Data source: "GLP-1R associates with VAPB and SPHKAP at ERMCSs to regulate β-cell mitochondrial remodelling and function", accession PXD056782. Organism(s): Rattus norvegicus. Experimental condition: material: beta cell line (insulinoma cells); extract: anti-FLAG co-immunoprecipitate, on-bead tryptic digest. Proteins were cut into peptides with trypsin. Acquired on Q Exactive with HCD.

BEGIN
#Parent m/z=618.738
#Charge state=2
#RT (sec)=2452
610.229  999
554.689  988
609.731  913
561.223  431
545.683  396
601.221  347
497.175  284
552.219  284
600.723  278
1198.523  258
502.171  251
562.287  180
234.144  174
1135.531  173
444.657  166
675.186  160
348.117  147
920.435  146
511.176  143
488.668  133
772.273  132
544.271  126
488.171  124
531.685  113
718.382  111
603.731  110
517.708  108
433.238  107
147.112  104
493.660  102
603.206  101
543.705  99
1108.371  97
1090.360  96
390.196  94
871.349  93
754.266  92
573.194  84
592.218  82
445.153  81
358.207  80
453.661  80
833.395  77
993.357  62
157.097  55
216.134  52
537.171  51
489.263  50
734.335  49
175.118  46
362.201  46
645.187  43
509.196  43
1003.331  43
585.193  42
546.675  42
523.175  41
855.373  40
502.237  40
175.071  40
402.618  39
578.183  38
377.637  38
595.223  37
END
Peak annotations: -
Interpretation: unassigned
Measured neutral mass: 1235.461 Da